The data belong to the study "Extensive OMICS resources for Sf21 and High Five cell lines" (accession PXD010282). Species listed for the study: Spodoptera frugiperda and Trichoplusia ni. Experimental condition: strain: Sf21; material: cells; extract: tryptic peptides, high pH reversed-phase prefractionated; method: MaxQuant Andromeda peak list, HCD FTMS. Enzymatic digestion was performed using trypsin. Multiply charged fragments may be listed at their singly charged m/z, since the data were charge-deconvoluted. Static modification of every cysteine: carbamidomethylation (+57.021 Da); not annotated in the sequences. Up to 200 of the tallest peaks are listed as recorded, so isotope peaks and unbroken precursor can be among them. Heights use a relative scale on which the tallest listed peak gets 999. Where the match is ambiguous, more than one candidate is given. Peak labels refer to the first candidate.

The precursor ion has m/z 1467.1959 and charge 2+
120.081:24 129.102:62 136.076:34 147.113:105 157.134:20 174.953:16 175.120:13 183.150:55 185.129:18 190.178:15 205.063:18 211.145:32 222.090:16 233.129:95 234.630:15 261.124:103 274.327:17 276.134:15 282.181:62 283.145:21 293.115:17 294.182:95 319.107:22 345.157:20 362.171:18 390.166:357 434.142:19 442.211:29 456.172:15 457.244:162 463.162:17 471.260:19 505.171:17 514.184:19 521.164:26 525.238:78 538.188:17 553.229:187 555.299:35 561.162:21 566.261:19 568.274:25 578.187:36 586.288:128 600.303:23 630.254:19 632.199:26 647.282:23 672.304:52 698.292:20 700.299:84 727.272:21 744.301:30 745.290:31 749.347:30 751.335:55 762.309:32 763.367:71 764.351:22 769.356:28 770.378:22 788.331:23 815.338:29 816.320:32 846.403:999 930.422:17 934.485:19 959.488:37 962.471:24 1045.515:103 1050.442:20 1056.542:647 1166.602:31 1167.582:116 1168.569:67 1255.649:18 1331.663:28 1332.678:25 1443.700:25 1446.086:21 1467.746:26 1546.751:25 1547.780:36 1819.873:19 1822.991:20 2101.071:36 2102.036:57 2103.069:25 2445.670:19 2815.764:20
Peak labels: 147.11 is y1; 294.18 is y2; 457.24 is y3; 586.29 is y4; 749.35 is y5; 846.40 is y6; 959.49 is y7; 1056.54 is y8; 1331.66 is y10; 1546.75 is y12; 1819.87 is y14; 185.13 is b2; 647.28 is b7; 762.31 is b8; 129.10 is y1-H2O; 568.27 is y4-H2O; 1167.58 is y9-NH3; 630.25 is b7-NH3; 744.30 is b8-H2O; 745.29 is b8-NH3; 815.34 is b9-H2O; 816.32 is b9-NH3; 157.13 is a2; 183.15 is PL-CO internal; 205.06 is M(ox)G internal; 211.15 is PL internal; 233.13 is PY-CO internal; 261.12 is PY internal; 276.13 is QF internal; 282.18 is APL internal; 293.12 is YE internal; 319.11 is M(ox)GN internal; 345.16 is LAC internal; 390.17 is PYE internal; 442.21 is PLAC internal; 471.26 is PLPY internal; 553.23 is PYEY internal; 555.30 is PLACL internal; 600.30 is PLPYE internal; 700.30 is PYEYF internal; 763.37 is PLPYEY internal; 120.08 is imm. F; 136.08 is imm. Y; 1332.68 is y10 M+1
Possible identities:
1. ALGSM(ox)GNDAPLACLSQFQPLPYEYFK [0.99]
Modifications: oxidation on M5
Elemental formula: C133H197N31O40S2
Bonds covered: 14 of 25
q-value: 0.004
Observed mass: 2932.377 Da
Order not fixed by the main ion series: A1-L2, G3-N7, A9-A12, C13-L14, S15-Q16, F17-Q18